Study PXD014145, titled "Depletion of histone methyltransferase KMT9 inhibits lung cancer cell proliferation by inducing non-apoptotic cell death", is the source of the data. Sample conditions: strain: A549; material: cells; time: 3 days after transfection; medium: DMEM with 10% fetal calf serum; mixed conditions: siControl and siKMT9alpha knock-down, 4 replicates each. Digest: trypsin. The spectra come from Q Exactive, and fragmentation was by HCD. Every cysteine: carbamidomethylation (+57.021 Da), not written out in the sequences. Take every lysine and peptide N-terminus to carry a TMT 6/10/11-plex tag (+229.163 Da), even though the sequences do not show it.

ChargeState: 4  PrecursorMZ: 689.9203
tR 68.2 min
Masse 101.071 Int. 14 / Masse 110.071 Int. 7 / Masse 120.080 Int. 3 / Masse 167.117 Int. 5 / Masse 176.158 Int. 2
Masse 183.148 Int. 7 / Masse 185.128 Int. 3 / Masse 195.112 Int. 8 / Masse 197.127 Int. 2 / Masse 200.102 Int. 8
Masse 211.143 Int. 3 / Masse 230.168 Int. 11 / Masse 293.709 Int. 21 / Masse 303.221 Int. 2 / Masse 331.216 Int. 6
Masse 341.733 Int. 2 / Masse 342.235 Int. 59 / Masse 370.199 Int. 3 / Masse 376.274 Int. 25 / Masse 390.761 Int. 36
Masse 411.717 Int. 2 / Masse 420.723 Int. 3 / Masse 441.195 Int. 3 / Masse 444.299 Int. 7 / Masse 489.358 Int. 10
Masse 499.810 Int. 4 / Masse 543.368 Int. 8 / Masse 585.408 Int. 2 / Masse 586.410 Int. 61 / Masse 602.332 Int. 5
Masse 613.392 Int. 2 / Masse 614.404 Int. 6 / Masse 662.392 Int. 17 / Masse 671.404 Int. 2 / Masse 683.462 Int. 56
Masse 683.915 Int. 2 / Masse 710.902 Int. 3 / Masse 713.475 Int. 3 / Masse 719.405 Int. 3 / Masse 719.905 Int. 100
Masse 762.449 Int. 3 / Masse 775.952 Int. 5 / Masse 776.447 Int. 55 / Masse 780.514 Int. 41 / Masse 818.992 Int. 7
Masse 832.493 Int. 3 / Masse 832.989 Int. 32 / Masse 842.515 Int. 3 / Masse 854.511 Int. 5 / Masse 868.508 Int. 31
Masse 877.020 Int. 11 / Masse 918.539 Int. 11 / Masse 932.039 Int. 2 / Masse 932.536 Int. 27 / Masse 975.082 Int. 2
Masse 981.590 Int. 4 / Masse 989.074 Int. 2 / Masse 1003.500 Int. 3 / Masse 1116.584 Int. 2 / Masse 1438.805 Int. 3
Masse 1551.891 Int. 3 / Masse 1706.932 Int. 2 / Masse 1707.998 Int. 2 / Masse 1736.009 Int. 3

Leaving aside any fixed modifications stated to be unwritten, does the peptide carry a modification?
No reportable modification.

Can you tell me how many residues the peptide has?
Residue count: 21.

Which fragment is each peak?
376.274 = y1 +K; 489.358 = y2 +I; 586.410 = y3 +P; 293.709 = y3(2+); 683.462 = y4 +P; 342.235 = y4(2+); 780.514 = y5 +P; 390.761 = y5(2+); 331.216 = b1 +T; 444.299 = b2 +L; 543.368 = b3 +V; 614.404 = b4 +A; 713.475 = b5 +V; 842.515 = b6 +E; 499.810 = b7(2+) +R; 662.392 = b10(2+) +PLD; 1438.805 = b11 +D; 719.905 = b11(2+); 1551.891 = b12 +I; 776.447 = b12(2+); 832.989 = b13(2+) +I; 1736.009 = b14 +A; 868.508 = b14(2+); 932.536 = b15(2+) +Q; 989.074 = b16(2+) +L; 981.590 = b7-17; 710.902 = b11-18(2+); 303.221 = a1; 167.117 = int PP-28; 183.148 = int PL-28; 185.128 = int IA; 195.112 = int PP; 200.102 = int AQ; 211.143 = int PL; 441.195 = int PLDD; 101.071 = imm. Q; 230.168 = intact tag

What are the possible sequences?
* TLVAVERPLDDIIAQLPPPIK: confident, 99%

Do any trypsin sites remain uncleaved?
No missed sites.

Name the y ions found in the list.
y1, y2, y3, y4 and y5.

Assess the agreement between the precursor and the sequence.
Error in ppm: -3.5 (calculated m/z 689.9227).

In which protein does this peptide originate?
U3 small nucleolar RNA-associated protein 4 homolog (UTP4, Q969X6), residues 660 to 680.